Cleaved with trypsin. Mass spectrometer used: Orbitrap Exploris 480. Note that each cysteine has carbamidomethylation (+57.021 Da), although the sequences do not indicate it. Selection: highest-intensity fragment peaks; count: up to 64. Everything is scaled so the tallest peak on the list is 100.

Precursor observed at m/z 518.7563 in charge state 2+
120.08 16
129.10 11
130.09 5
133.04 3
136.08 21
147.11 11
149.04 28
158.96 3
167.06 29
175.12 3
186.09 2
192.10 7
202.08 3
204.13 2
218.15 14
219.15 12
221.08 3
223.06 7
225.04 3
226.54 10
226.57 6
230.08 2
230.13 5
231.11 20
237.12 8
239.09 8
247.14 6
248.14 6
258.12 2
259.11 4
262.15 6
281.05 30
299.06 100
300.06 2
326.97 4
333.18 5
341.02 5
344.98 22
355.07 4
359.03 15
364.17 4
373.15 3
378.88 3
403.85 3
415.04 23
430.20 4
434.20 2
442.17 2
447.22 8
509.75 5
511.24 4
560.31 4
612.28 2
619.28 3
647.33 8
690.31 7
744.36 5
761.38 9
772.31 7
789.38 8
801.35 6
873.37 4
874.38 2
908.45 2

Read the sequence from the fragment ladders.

With m/z 518.7563 and charge 2+, the precursor has a neutral mass of 1035.498 Da.

For the y series, read from the C-terminus and start from water plus a proton (19.018):
y1 147.11: +128.09 = K
y2 218.15: +71.04 = A
y3 333.18: +115.03 = D
y4 447.22: +114.04 = N
y5 560.31: +113.09 = L/I
y6 647.33: +87.02 = S
y7 761.38: +114.05 = N
y8 908.45: +147.07 = F
Remaining mass between the last y ion and MH+: 128.06 = Q

It matches QFNSLNDAK, which is 1035.499 Da by calculation. The mass differences alone cannot distinguish L from I.

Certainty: high
Fragment assignments:
- 120.08: immonium F
- 218.15: y2
- 129.10: y1-H2O
- 147.11: y1
- 761.38: y7
- 447.22: y4
- 647.33: y6
- 801.35: b7-H2O
- 248.14: a2
- 509.75: precursor-H2O²⁺
- 333.18: y3
- 744.36: y7-NH3
- 130.09: y1-NH3
- 430.20: y4-NH3
- 560.31: y5
- 873.37: b8-NH3
- 259.11: b2-NH3
- 373.15: b3-NH3
- 258.12: b2-H2O
- 908.45: y8